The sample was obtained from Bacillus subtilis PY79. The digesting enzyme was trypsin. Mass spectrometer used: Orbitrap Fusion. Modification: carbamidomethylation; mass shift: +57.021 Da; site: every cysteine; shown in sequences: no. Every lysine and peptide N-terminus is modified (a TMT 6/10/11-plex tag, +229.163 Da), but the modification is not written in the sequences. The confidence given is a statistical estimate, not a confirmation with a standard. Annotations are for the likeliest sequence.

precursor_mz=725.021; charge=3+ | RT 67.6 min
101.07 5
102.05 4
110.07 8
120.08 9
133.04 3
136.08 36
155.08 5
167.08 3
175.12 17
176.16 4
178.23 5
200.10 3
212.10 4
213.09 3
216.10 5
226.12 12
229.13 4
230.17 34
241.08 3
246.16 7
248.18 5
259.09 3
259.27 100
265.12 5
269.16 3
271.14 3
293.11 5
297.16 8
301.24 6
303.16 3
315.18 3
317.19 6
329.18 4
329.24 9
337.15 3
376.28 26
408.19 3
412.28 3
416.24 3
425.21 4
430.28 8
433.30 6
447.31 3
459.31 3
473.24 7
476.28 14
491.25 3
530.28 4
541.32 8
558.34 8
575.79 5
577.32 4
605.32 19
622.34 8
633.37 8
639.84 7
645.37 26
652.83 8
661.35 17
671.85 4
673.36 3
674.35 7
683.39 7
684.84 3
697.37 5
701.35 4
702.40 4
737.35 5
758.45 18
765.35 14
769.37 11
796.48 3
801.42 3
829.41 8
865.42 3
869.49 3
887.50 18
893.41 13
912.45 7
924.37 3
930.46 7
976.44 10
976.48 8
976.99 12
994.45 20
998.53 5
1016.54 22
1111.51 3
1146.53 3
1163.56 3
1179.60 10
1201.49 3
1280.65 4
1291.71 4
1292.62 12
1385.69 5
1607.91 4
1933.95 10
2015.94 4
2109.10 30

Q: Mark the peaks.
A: 175.12 y1, 246.16 y2, 317.19 y3, 430.28 y4, 558.34 y5, 645.37 y6, 758.45 y7, 887.50 y8, 1016.54 y9, 1179.60 y10, 1280.65 y11, 329.24 b1, 476.28 b2, 605.32 b3, 765.35 b4, 893.41 b5, 994.45 b6, 229.13 y2-NH3, 869.49 y8-H2O, 998.53 y9-H2O, 412.28 b2-CH4SO, 541.32 b3-CH4SO, 701.35 b4-CH4SO, 829.41 b5-CH4SO, 930.46 b6-CH4SO, 976.44 b6-H2O, 301.24 a1, 577.32 a3, 737.35 a4, 865.42 a5, 329.18 int(LSQ), 101.07 imm(Q), 102.05 imm(E), 133.04 imm(C(cam)), 136.08 imm(Y), 230.17 cleaved tag

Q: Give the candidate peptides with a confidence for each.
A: VM[Oxidation]ECQTYEELSQIAAR
Certainty: 0.99

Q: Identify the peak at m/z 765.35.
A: The annotation at m/z 765.35 is b4, which stands for the first 4 residues (VMEC), charge 1+.